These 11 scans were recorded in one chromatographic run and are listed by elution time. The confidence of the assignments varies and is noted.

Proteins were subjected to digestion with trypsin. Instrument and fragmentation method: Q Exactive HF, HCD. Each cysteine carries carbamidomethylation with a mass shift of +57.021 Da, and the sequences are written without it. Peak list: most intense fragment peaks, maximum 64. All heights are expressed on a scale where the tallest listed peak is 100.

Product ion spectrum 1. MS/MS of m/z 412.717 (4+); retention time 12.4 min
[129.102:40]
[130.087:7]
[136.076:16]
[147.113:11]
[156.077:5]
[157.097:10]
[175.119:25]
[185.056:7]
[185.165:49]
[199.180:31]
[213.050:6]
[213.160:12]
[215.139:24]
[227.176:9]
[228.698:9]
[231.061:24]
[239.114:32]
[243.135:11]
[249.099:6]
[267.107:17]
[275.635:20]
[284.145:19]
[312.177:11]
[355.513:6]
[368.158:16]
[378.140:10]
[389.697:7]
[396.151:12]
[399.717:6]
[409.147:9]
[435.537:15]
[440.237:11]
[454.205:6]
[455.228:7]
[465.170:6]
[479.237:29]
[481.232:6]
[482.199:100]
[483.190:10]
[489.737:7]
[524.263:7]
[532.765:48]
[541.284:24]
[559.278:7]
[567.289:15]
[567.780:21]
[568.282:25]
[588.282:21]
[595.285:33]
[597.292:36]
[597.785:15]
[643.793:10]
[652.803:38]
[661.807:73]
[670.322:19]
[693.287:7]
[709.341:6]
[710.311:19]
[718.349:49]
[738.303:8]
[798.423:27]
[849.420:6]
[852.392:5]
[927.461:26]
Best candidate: VLLEEHEKETQHR, 99%
Formula: C70H114N22O24
Calculated monoisotopic mass: 1646.8376 Da
Share of listed intensity explained: 56%
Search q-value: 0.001
Neutral mass: 1646.839 Da
Fragment annotation:
y1	175.119
a2	185.165
int. LL-28	199.180
b2	213.160
int. LE-28	215.139
int. LL	227.176
int. EH-28	239.114
int. LE	243.135
int. EH-18	249.099
int. EH	267.107
y2	312.177
y8^3+	355.513
int. EEH-18	378.140
int. EEH	396.151
y6^2+	399.717
y3	440.237
y7-18^2+	455.228
y11^3+	479.237
y4-17	524.263
y8^2+	532.765
y4	541.284
y9-18^2+	588.282
y9^2+	597.292
y10-18^2+	652.803
y10^2+	661.807
y5	670.322
y11-18^2+	709.341
y11^2+	718.349
y6	798.423
y7	927.461

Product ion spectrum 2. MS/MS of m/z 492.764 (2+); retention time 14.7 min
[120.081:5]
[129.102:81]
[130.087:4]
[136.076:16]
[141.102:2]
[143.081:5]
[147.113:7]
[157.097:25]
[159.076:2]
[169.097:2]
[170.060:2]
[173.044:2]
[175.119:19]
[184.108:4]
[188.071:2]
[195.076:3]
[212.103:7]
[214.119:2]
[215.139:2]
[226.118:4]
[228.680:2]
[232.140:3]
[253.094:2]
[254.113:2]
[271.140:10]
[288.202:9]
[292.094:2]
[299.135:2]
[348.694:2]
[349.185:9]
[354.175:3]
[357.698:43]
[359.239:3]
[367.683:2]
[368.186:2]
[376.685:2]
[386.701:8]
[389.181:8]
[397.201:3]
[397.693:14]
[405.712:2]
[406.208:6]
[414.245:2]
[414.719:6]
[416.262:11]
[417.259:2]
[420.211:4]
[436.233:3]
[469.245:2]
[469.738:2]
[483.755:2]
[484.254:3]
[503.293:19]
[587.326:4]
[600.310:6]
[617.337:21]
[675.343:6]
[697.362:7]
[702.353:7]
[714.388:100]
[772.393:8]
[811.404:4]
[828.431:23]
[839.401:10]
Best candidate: GVNPNSGAIR, 99%
Formula: C40H69N15O14
Calculated monoisotopic mass: 983.5148 Da
Share of listed intensity explained: 73%
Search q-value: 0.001
Neutral mass: 983.513 Da
Fragment annotation:
a2	129.102
b2	157.097
y1	175.119
int. NP-28	184.108
int. NP	212.103
int. VN	214.119
b3-17	254.113
b3	271.140
y2	288.202
int. PNS	299.135
y7-18^2+	348.694
y7-17^2+	349.185
y7^2+	357.698
y3	359.239
y8-18^2+	405.712
y8-17^2+	406.208
y8^2+	414.719
y4	416.262
precursor-18^2+	483.755
precursor-17^2+	484.254
y5	503.293
y6-17	600.310
y6	617.337
y7-17	697.362
y7	714.388
y8-17	811.404
y8	828.431

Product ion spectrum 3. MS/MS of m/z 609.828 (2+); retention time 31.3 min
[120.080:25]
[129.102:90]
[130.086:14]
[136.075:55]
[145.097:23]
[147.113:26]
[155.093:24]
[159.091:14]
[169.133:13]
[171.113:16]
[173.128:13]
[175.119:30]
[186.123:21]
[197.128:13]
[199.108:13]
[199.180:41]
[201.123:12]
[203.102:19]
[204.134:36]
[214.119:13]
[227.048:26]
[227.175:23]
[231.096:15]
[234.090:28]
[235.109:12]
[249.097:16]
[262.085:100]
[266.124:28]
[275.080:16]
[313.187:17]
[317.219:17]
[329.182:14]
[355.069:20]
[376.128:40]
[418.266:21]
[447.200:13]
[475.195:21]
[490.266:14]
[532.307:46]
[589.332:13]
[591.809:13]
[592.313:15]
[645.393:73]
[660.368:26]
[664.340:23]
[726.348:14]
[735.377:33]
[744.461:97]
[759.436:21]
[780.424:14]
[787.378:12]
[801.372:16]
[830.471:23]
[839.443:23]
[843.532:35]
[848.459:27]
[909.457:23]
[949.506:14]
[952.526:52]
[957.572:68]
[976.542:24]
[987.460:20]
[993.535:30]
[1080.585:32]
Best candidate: TCNVVINTLGK, 99%
Formula: C51H91N15O17S
Calculated monoisotopic mass: 1217.6438 Da
Share of listed intensity explained: 45%
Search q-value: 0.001
Neutral mass: 1217.641 Da
Fragment annotation:
y1-18	129.102
y1-17	130.086
y1	147.113
y2-18	186.123
y2	204.134
a2	234.090
b2	262.085
int. NVV	313.187
y3	317.219
int. INT	329.182
b3	376.128
y4	418.266
a4	447.200
b4	475.195
y5	532.307
y6	645.393
y7	744.461
y8	843.532
y9	957.572

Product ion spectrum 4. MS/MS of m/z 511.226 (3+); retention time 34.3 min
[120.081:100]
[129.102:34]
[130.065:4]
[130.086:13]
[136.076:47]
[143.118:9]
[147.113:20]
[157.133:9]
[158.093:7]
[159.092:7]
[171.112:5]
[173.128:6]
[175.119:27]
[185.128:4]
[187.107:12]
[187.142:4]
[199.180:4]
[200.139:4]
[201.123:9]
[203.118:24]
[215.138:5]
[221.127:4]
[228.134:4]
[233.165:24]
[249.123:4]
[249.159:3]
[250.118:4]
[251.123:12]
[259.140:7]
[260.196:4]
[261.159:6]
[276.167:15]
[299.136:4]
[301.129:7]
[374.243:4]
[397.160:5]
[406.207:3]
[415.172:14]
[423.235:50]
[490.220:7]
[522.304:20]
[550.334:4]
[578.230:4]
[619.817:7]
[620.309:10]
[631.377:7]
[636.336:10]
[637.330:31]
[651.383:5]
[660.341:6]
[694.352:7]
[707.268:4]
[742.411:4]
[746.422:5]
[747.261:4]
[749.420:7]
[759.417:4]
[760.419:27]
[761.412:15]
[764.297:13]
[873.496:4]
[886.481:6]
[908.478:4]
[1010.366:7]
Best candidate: NYHYEGMDVFTR, 99%
Formula: C68H94N18O21S
Calculated monoisotopic mass: 1530.6562 Da
Share of listed intensity explained: 54%
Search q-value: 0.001
Neutral mass: 1530.656 Da
Fragment annotation:
immonium F	120.081
immonium Y	136.076
y1-17	158.093
y1	175.119
y3-18^2+	203.118
int. FT-28	221.127
int. FT	249.123
a2	250.118
y2-17	259.140
y2	276.167
int. YH	301.129
b3-18	397.160
y3-17	406.207
b3	415.172
y3	423.235
y4	522.304
b4	578.230
y5-17	620.309
y5	637.330
b6	764.297
b8	1010.366

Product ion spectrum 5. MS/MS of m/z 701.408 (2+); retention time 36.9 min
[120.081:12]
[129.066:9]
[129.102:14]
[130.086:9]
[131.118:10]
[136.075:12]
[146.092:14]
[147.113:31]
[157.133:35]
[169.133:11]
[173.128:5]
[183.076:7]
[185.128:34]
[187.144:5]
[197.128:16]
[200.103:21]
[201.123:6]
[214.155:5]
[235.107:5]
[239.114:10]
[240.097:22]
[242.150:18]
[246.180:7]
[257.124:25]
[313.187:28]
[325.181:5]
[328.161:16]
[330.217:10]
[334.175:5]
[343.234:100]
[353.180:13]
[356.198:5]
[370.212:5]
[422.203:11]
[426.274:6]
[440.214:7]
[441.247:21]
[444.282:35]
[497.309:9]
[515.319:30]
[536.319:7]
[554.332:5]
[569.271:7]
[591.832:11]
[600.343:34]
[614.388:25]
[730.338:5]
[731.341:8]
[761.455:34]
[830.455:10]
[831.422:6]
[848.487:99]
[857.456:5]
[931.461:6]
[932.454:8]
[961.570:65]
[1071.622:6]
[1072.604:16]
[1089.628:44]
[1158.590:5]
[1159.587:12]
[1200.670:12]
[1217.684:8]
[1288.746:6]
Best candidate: LAQQLSFVATPVK, 99%
Formula: C65H108N16O18
Calculated monoisotopic mass: 1400.8028 Da
Share of listed intensity explained: 79%
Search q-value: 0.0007
Neutral mass: 1400.801 Da
Fragment annotation:
immonium F	120.081
y1-18	129.102
y1-17	130.086
y1	147.113
a2	157.133
int. PV-28	169.133
int. LS-28	173.128
b2	185.128
int. PV	197.128
int. AQ	200.103
int. LS	201.123
int. QL-28	214.155
int. SF	235.107
int. QL	242.150
y2	246.180
int. QQ	257.124
b3	313.187
int. AQQ	328.161
int. SFV	334.175
y3	343.234
y4-18	426.274
b4	441.247
y4	444.282
y5-18	497.309
y5	515.319
b5-18	536.319
b5	554.332
y11-18^2+	600.343
y6	614.388
y7	761.455
y8	848.487
y9	961.570
y10-18	1071.622
y10-17	1072.604
y10	1089.628
y11-17	1200.670
y11	1217.684

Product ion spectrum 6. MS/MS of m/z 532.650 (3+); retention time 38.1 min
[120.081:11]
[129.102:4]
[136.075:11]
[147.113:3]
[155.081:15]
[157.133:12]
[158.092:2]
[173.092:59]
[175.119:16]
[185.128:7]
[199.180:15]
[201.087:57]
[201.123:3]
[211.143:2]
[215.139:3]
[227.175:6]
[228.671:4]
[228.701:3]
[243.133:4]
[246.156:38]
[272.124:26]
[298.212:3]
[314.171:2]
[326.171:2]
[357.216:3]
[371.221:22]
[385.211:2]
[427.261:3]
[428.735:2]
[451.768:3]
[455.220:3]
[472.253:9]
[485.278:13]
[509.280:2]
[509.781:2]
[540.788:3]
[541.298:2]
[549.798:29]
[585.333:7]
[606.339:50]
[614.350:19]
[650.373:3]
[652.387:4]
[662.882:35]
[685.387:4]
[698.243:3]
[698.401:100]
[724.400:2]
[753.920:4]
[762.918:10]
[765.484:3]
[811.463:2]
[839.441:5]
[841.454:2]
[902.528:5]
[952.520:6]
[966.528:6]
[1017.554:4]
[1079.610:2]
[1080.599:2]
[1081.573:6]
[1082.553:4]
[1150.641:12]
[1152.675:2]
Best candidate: ILAAPLDHINLHIR, 90%
Formula: C73H122N22O18
Calculated monoisotopic mass: 1594.9307 Da
Share of listed intensity explained: 12%
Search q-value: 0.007
Neutral mass: 1594.928 Da
Fragment annotation:
y1-17	158.092
y1	175.119
a2	199.180
b2	227.175
b3	298.212
y7^2+	451.768
y8^2+	509.280
y8^2+ M+1	509.781
y10^2+	614.350
y5	652.387
y12^2+	685.387
y7	902.528
y8	1017.554

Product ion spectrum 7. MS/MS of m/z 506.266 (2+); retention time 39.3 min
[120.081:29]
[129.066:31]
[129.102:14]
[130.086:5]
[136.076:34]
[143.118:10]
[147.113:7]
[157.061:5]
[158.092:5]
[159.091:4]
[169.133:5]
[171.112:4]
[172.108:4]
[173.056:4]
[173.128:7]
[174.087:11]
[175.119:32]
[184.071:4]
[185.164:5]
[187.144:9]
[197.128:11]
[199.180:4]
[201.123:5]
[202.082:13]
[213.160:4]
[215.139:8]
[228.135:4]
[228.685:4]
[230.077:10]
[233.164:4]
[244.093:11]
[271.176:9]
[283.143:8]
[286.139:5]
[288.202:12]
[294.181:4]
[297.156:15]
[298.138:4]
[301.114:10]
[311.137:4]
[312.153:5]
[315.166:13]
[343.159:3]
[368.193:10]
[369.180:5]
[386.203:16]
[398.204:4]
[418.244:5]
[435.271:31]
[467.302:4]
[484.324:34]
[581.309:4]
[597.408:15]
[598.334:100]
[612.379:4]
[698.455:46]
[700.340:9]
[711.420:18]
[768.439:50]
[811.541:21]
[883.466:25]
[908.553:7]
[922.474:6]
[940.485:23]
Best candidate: AGDGLYFLR, 99%
Formula: C47H70N12O13
Calculated monoisotopic mass: 1010.5185 Da
Share of listed intensity explained: 58%
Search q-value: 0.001
Neutral mass: 1010.517 Da
Fragment annotation:
immonium F	120.081
b2	129.066
immonium Y	136.076
int. GL-28	143.118
y1-17	158.092
int. GL	171.112
int. GD	173.056
y1	175.119
int. GDG	230.077
b3	244.093
y2-17	271.176
int. YF-28	283.143
int. DGL	286.139
y2	288.202
b4	301.114
int. YF	311.137
int. GDGL	343.159
y3-17	418.244
y3	435.271
y4-17	581.309
y4	598.334
y5	711.420
y6	768.439
y7	883.466
y8-18	922.474
y8	940.485

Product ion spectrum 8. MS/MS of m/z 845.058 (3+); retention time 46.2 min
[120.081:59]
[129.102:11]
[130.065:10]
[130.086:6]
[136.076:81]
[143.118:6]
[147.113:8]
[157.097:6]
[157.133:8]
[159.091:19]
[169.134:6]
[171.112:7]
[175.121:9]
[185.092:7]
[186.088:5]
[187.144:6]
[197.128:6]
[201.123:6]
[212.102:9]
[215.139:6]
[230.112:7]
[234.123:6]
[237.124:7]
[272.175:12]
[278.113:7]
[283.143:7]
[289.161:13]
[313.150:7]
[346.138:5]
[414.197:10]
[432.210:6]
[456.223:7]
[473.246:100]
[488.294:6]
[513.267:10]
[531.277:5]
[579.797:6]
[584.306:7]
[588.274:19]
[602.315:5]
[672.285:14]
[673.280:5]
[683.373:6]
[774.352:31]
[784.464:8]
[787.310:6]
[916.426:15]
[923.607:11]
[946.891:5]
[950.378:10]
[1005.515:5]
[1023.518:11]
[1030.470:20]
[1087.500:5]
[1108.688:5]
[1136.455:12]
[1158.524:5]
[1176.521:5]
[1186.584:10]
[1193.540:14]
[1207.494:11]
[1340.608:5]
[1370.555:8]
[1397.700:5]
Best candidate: TTQTVAVEFDTFYNAAWDPSNR, 99%
Formula: C113H161N29O38
Calculated monoisotopic mass: 2532.1557 Da
Share of listed intensity explained: 67%
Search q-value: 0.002
Neutral mass: 2532.152 Da
Fragment annotation:
immonium F	120.081
immonium Y	136.076
int. VA-28	143.118
immonium W	159.091
int. VA	171.112
y1	175.121
b2-18	185.092
int. NA	186.088
int. TV	201.123
int. TQ-18	212.102
int. TQ	230.112
y4^2+	237.124
int. YN	278.113
y2	289.161
b3-18	313.150
b4-18	414.197
b4	432.210
y4-17	456.223
y4	473.246
b5-18	513.267
b5	531.277
b6-18	584.306
y5	588.274
b6	602.315
b7-18	683.373
y6	774.352
y8	916.426
y9	1030.470
y10	1193.540
y11	1340.608

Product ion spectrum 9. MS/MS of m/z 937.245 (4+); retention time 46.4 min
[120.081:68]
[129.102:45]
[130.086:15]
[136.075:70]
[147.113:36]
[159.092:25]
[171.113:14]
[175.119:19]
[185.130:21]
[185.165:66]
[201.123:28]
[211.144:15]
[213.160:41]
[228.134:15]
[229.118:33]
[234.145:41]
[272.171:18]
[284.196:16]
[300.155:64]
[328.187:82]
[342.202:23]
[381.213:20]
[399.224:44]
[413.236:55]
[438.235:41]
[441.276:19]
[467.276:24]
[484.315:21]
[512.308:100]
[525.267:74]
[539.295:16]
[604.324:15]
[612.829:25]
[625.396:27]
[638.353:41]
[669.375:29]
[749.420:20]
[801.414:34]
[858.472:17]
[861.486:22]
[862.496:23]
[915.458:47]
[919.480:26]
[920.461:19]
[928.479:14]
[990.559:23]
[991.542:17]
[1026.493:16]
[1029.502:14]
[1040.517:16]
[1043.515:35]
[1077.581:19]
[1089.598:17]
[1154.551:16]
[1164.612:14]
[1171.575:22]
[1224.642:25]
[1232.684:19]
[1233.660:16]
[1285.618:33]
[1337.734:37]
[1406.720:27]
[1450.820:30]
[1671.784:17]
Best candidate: VLDLAIPVNRPGQLQSFLLSGNQNQQNYLSGFSK, 99%
Formula: C167H265N47O51
Calculated monoisotopic mass: 3744.9588 Da
Share of listed intensity explained: 63%
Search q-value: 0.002
Neutral mass: 3744.951 Da
Fragment annotation:
immonium F	120.081
y1-18	129.102
y1-17	130.086
immonium Y	136.075
y1	147.113
int. LA	185.130
a2	185.165
int. LS	201.123
int. IP	211.144
b2	213.160
int. LD	229.118
y2	234.145
int. DLA	300.155
b3	328.187
int. LDL	342.202
y3	381.213
y4	438.235
int. PVNR	467.276
a5	484.315
b5	512.308
y5	525.267
b6	625.396
y6	638.353
y7	801.414
y8	915.458
y9-17	1026.493
y9	1043.515
y10-17	1154.551
y10	1171.575
y11	1285.618
y15	1671.784

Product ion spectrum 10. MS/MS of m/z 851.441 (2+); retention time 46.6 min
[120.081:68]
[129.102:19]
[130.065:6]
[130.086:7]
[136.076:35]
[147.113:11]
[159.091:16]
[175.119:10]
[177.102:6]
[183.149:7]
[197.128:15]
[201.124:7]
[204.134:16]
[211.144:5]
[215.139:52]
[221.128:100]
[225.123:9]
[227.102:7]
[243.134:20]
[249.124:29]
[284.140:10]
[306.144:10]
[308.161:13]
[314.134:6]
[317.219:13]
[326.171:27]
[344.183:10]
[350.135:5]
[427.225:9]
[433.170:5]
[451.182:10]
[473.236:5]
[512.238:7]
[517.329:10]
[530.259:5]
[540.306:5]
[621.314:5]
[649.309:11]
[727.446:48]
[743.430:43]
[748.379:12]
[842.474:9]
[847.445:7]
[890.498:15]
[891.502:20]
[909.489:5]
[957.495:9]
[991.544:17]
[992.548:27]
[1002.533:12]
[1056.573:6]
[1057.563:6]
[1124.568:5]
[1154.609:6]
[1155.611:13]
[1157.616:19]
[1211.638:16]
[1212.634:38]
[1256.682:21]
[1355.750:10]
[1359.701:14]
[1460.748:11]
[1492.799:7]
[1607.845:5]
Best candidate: EITFGYTFPESILGK, 50%; or EITFGYTFPESLLGK, 50%
Leucine and isoleucine cannot be told apart here.
Neutral mass: 1700.867 Da
Fragment annotation, assuming the first:
immonium F	120.081
y1-18	129.102
y1-17	130.086
immonium Y	136.076
y1	147.113
y2	204.134
a2	215.139
b2-18	225.123
b2	243.134
int. TFG	306.144
int. PES	314.134
y3	317.219
b3-18	326.171
b3	344.183
b4-18	473.236
y5	517.329
b5-18	530.259
int. PESIL	540.306
y7	743.430
y8	890.498
y9	991.544
y10	1154.609
y11	1211.638

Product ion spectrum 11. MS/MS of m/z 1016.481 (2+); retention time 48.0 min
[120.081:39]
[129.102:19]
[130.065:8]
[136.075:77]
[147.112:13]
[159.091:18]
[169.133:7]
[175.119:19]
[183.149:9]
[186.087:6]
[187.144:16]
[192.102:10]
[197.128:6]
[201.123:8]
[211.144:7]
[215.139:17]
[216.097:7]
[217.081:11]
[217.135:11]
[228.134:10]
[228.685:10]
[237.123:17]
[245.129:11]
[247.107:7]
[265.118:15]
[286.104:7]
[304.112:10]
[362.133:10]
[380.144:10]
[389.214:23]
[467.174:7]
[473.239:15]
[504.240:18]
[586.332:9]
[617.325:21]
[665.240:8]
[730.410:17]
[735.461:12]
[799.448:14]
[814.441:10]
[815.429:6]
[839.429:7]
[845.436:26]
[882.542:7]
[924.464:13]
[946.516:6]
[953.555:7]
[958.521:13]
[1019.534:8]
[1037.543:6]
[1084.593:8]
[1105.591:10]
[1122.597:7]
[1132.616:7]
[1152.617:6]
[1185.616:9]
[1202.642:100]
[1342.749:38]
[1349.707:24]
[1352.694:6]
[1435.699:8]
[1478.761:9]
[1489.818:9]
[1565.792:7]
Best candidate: YTDSSEFPFIDILDGGQK, 99%
Formula: C92H134N20O32
Calculated monoisotopic mass: 2030.9473 Da
Share of listed intensity explained: 62%
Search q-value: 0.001
Neutral mass: 2030.947 Da
Fragment annotation:
immonium F	120.081
y1-18	129.102
immonium Y	136.075
y1	147.112
int. GQ	186.087
int. TD	217.081
int. FP-28	217.135
a2	237.123
int. FP	245.129
b2-18	247.107
b2	265.118
int. TDS-18	286.104
int. TDS	304.112
b3-18	362.133
b3	380.144
y4	389.214
b4	467.174
int. PFID	473.239
y5	504.240
y6	617.325
b6-18	665.240
y7	730.410
y8	845.436
y9	958.521
y10	1105.591
y11-17	1185.616
y11	1202.642
y12	1349.707
y13	1478.761
y14	1565.792